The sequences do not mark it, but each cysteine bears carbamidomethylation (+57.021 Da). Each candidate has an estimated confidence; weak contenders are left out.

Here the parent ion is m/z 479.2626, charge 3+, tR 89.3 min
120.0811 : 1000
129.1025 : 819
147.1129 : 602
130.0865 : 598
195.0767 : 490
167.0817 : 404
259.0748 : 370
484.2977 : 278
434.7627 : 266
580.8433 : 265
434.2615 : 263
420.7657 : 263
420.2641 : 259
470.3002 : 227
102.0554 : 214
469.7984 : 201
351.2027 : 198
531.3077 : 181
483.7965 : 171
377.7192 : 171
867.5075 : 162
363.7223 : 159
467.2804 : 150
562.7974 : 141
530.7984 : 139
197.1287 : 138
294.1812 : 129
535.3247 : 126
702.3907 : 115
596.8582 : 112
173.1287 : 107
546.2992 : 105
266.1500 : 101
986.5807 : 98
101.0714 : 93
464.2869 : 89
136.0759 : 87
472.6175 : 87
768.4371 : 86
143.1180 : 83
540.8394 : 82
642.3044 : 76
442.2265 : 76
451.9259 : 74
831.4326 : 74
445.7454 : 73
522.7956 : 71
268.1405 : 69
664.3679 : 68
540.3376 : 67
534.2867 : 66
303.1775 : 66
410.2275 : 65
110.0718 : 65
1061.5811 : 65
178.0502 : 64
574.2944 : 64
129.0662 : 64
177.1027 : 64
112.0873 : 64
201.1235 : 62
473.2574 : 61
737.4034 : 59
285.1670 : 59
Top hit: QM[+15.9949]VQRIEALGFK (very strong)
Mods: oxidation on M2
Chemical formula: C63H106N18O18S
Matched intensity: 49%
Bond coverage: 9 of 11
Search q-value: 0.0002
Source protein: 2-Hydroxyacid oxidase 2 (Hao2, Q9NYQ2)
Residues the ladder does not order: Q1-M2, R5-I6
Ions assigned:
120.0811 : 1000 (F immonium)
129.1025 : 819 (y(1)-H2O)
147.1129 : 602 (y(1))
130.0865 : 598 (y(1)-NH3)
195.0767 : 490 (none)
167.0817 : 404 (none)
259.0748 : 370 (b(2)-NH3)
484.2977 : 278 (none)
434.7627 : 266 (none)
580.8433 : 265 (y(10)^2)
434.2615 : 263 (none)
420.7657 : 263 (none)
420.2641 : 259 (none)
470.3002 : 227 (none)
102.0554 : 214 (E immonium)
469.7984 : 201 (none)
351.2027 : 198 (y(3))
531.3077 : 181 (y(9)^2)
483.7965 : 171 (none)
377.7192 : 171 (none)
867.5075 : 162 (none)
363.7223 : 159 (none)
467.2804 : 150 (y(8)^2)
562.7974 : 141 (b(10)-H2O^2)
530.7984 : 139 (none)
197.1287 : 138 (none)
294.1812 : 129 (y(2))
535.3247 : 126 (y(5))
702.3907 : 115 (none)
596.8582 : 112 (none)
173.1287 : 107 (none)
546.2992 : 105 (none)
266.1500 : 101 (none)
986.5807 : 98 (none)
101.0714 : 93 (a(1))
464.2869 : 89 (y(4))
136.0759 : 87 (none)
472.6175 : 87 (none)
768.4371 : 86 (none)
143.1180 : 83 (none)
540.8394 : 82 (none)
642.3044 : 76 (b(5)-NH3)
442.2265 : 76 (b(7)-H2O^2)
451.9259 : 74 (none)
831.4326 : 74 (none)
445.7454 : 73 (none)
522.7956 : 71 (y(9)-NH3^2)
268.1405 : 69 (none)
664.3679 : 68 (y(6))
540.3376 : 67 (none)
534.2867 : 66 (b(9)-H2O^2)
303.1775 : 66 (none)
410.2275 : 65 (none)
110.0718 : 65 (none)
1061.5811 : 65 (none)
178.0502 : 64 (none)
574.2944 : 64 (none)
129.0662 : 64 (none)
177.1027 : 64 (none)
112.0873 : 64 (R-NH3 immonium)
201.1235 : 62 (none)
473.2574 : 61 (precursor-H2O^3)
737.4034 : 59 (none)
285.1670 : 59 (none)

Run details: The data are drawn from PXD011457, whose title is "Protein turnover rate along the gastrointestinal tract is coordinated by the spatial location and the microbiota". Origin (species): Mus musculus. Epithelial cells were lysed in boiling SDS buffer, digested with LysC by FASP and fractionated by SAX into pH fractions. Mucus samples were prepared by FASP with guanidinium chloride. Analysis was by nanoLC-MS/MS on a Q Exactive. Conditions of this sample: fraction: SAX fraction pH 11. Fragmentation used: HCD.